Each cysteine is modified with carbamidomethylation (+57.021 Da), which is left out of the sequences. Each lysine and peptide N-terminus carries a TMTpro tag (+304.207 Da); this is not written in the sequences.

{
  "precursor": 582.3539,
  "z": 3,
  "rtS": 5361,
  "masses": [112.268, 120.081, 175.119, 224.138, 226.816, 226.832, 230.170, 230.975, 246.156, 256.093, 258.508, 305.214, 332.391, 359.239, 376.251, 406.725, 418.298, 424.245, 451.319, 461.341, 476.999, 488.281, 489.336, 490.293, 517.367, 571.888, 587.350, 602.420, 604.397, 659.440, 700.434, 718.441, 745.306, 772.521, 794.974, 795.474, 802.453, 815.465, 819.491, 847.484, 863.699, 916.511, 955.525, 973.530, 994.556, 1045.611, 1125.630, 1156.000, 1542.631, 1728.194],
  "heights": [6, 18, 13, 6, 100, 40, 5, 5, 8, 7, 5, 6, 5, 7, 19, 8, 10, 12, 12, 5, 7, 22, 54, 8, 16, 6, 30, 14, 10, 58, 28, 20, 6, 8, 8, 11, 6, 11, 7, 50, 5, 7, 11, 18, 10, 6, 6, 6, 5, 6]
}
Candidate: AILGLGTDIVEIAR, very strong, 99%
Modified residues: only the fixed ones; Formula: C72[13C]7H138N18[15N]2O23; Calculated monoisotopic mass: 1744.0419 Da; Bonds covered: 13 of 13; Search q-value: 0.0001; Order taken from the database: none
Assigned peaks:
m/z 175.12: y1
m/z 246.16: y2
m/z 305.21: tag ion
m/z 359.24: y3
m/z 376.25: b1
m/z 461.34: a2
m/z 488.28: y4
m/z 489.34: b2
m/z 587.35: y5
m/z 602.42: b3
m/z 659.44: b4
m/z 700.43: y6
m/z 772.52: b5
m/z 815.47: y7
m/z 916.51: y8
m/z 955.53: y9-H2O
m/z 973.53: y9
m/z 1045.61: b8
m/z 1125.63: y11-H2O

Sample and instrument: Protease for the digest: trypsin. Analysis was carried out on Orbitrap Fusion Lumos.